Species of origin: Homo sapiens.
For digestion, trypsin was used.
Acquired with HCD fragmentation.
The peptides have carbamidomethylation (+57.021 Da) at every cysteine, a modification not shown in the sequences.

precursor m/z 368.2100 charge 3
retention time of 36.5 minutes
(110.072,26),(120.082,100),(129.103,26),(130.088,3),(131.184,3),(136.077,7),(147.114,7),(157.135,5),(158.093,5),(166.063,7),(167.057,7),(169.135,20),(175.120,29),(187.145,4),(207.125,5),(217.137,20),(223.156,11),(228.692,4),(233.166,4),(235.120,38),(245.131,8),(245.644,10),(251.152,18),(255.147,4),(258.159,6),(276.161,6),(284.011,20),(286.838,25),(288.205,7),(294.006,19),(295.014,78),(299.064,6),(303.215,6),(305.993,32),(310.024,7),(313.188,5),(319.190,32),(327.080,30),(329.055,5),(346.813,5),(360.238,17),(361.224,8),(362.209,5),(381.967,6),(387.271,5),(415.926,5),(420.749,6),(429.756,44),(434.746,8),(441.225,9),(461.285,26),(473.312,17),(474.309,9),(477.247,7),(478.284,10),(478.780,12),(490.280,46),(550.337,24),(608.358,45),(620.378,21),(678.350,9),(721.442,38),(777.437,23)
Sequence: FPHLFTGKR
Confidence: highly likely, 90%
Theoretical neutral mass: 1101.6083 Da
Precursor mass error: -0.2 ppm
Intensity explained: 43%
Backbone bonds with an ion: 8 of 8
Observed mass: 1101.608 Da
Peak annotations:
110.072 → immonium H
120.082 → immonium F
158.093 → y1-NH3
175.120 → y1
217.137 → a2
245.131 → b2
286.838 → y7+++
303.215 → y2
319.190 → y8+++
360.238 → y3
361.224 → y6++
362.209 → p-H2O+++
420.749 → y7-H2O++
429.756 → y7++
461.285 → y4
478.284 → y8++
608.358 → y5
721.442 → y6